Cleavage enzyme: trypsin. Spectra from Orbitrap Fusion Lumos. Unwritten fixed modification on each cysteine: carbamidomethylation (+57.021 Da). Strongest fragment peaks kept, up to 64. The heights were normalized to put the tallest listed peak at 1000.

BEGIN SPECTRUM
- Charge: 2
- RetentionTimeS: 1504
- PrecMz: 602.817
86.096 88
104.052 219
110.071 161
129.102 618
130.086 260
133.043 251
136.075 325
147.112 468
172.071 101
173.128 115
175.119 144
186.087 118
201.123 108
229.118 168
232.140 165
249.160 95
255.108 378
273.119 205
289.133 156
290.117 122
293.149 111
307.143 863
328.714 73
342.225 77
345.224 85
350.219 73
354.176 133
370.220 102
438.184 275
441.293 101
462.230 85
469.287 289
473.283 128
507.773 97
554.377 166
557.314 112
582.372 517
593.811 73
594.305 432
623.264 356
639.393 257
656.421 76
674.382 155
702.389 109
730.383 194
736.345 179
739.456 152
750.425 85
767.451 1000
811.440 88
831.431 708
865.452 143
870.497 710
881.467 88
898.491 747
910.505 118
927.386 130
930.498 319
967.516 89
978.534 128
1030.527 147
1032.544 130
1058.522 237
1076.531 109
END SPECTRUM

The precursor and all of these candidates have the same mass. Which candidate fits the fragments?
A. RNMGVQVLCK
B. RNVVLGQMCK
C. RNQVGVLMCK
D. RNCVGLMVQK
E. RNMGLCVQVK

The answer is RNVVLGQMCK, option B. Matches (b and y ions) = 4 for A, 12 for B, 7 for C, 2 for D and 2 for E.

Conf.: 0.99
Identified fragments:
m/z 86.096: L/I immonium
m/z 104.052: M immonium
m/z 129.102: y1-H2O
m/z 130.086: y1-NH3
m/z 133.043: C(cam) immonium
m/z 147.112: y1
m/z 186.087: int. GQ
m/z 289.133: y2-H2O
m/z 290.117: y2-NH3
m/z 307.143: y2
m/z 342.225: a3
m/z 370.220: b3
m/z 438.184: y3
m/z 441.293: a4
m/z 469.287: b4
m/z 554.377: a5
m/z 582.372: b5
m/z 593.811: p-H2O 2+
m/z 594.305: p-NH3 2+
m/z 623.264: y5
m/z 639.393: b6
m/z 736.345: y6
m/z 739.456: a7
m/z 750.425: b7-NH3
m/z 767.451: b7
m/z 870.497: a8
m/z 881.467: b8-NH3
m/z 898.491: b8
m/z 1030.527: a9
m/z 1058.522: b9